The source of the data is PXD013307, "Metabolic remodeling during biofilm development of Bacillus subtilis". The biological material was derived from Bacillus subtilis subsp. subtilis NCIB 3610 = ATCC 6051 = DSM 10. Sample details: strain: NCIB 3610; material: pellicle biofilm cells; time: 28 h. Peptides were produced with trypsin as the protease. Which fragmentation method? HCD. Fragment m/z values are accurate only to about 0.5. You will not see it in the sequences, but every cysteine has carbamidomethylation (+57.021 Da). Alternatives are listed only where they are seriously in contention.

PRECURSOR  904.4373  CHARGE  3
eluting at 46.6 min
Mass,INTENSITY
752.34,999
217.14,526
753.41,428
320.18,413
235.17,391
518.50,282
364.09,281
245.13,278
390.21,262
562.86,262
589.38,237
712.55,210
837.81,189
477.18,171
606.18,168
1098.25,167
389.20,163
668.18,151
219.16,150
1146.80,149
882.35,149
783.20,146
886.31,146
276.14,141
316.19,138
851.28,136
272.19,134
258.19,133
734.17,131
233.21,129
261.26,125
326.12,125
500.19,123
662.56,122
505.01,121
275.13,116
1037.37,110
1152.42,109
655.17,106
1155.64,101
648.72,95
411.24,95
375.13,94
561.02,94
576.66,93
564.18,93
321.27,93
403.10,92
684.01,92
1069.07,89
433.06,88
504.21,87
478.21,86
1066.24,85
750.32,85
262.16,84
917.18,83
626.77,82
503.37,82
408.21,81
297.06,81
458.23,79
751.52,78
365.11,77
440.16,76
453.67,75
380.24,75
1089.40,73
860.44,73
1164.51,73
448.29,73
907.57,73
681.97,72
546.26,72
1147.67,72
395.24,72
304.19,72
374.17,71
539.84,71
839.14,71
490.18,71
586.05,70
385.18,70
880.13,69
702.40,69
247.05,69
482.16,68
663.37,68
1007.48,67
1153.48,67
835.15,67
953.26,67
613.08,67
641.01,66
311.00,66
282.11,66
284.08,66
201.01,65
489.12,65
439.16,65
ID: MLASNPDLLM(ox)LDEPTTAVDYDSRK
How sure: 0.99
Mods: oxidation on M10
Cleavages seen: 10 of 23
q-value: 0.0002
From protein: High-affinity zinc uptake system ATP-binding protein ZnuC (znuC, O34946)
Residues: 151-174
Taxon: Bacillus subtilis
Peaks accounted for:
a2	217.14
b2	245.13
b3	316.19
b4-18	385.18
y3	390.21
b4	403.10
b5-17	500.19
y11^2	626.77
y5	668.18
y6	783.20
y7	882.35
y19^2	1098.25
y10	1155.64